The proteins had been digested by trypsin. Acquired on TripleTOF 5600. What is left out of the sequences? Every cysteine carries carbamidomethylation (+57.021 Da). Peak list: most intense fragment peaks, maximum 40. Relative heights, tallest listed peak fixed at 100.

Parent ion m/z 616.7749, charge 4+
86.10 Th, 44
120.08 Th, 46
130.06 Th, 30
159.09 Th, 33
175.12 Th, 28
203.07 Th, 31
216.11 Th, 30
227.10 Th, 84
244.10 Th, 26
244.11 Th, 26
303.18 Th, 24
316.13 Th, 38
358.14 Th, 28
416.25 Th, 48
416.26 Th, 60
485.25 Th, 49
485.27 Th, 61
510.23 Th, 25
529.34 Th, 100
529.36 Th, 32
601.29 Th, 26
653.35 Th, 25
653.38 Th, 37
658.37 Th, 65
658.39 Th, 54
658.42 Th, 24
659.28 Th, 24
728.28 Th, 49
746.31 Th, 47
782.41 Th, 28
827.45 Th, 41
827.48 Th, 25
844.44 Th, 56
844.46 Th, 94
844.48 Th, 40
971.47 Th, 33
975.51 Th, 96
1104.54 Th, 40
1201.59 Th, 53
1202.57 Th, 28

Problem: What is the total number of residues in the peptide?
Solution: It contains 21 residues.

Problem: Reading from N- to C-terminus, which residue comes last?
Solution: R, that is, arginine.

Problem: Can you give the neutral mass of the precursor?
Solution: 2463.070 Da, the result of (m/z minus 1.00728) times 4.

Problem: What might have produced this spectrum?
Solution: GWTGQESLSDSDPEMWELLQR, confident

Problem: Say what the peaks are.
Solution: 529.34 y4 | 975.51 y7 | 844.46 y6 | 227.10 internal PE | 416.26 y3 | 658.39 y5 | 1201.59 y9 | 746.31 b7 | 86.10 Imm-L/I | 827.45 y6-NH3 | 1104.54 y8 | 316.13 internal WE | 159.09 Imm-W | 203.07 internal SD | 216.11 a2 | 244.11 b2 | 601.29 y9 2+ | 303.18 y2 | 659.28 b6